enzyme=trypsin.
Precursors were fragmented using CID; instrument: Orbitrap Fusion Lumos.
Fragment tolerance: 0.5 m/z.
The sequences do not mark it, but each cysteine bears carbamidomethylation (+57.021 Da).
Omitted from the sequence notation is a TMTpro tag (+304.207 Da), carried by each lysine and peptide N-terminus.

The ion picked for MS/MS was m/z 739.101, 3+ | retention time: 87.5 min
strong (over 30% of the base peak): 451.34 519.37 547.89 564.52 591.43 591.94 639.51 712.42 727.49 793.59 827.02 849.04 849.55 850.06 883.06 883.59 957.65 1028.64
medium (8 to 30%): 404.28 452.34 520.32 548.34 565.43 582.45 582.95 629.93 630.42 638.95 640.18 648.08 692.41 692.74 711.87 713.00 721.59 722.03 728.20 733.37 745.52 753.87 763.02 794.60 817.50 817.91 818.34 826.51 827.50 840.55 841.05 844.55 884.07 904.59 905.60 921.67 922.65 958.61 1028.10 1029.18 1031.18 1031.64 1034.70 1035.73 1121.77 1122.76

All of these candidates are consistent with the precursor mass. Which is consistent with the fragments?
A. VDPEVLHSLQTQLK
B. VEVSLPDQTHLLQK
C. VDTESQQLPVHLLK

VDPEVLHSLQTQLK, candidate A. The number of matched b and y ions is 20 for A, 4 for B and 7 for C.

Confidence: very high
Identified fragments:
mz,ion
404.28,b1
451.34,y1
452.34,y1 iso1
519.37,b2
520.32,b2 iso1
547.89,b7 2+
564.52,y2
565.43,y2 iso1
591.43,b8 2+
629.93,y8 2+
638.95,b9-H2O 2+
648.08,b9 2+
692.41,y3
733.37,prec-H2O 3+
745.52,b4
793.59,y4
794.60,y4 iso1
826.51,b12 2+ or b5-H2O
844.55,b5
849.04,y12 2+
883.06,b13 2+
904.59,y5-NH3
921.67,y5
922.65,y5 iso1
957.65,b6
958.61,b6 iso1
1034.70,y6
1121.77,y7